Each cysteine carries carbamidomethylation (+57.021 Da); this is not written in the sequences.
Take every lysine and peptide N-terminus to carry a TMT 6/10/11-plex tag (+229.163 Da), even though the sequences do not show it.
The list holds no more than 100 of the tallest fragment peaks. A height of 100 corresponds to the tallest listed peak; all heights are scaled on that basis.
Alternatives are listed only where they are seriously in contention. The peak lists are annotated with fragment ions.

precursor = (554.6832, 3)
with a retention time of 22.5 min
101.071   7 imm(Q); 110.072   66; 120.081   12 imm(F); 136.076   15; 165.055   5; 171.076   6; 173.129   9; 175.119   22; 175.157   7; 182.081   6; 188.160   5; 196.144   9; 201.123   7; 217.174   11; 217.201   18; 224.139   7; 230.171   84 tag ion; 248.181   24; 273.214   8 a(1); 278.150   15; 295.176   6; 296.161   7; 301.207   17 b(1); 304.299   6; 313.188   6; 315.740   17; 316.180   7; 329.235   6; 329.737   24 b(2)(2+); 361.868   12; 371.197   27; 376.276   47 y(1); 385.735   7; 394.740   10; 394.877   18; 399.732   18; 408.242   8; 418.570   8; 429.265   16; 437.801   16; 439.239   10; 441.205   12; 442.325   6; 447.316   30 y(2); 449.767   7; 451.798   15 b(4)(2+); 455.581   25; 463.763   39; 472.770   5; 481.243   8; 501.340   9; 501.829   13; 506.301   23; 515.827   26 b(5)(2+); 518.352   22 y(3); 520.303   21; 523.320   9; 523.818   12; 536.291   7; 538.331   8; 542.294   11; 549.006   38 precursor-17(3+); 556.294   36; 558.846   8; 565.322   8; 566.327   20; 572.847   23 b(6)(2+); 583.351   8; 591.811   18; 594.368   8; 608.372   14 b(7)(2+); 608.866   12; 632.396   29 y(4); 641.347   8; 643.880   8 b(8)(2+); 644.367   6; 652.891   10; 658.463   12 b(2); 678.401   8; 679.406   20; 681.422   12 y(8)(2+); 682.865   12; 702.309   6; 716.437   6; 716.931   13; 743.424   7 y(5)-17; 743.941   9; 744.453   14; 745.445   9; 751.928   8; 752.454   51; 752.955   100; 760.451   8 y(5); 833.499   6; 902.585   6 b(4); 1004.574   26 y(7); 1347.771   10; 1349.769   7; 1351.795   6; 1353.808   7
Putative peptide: AKPFQNAAK
Reliability: 99%
Molecular formula: C68[13C]12H131N16[15N]3O18; Intensity explained: 30%; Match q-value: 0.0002; Observed mass: 1661.028 Da; Residues the ladder does not order: P3-F4

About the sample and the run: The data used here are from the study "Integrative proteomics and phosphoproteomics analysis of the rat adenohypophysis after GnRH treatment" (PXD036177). In terms of species, the sample is from Rattus norvegicus. Sample conditions: material: adenohypophysis; multiplexed conditions: negative control and GnRH (gonadorelin) treated. Digestion: trypsin. Which instrument and fragmentation? Q Exactive HF and HCD.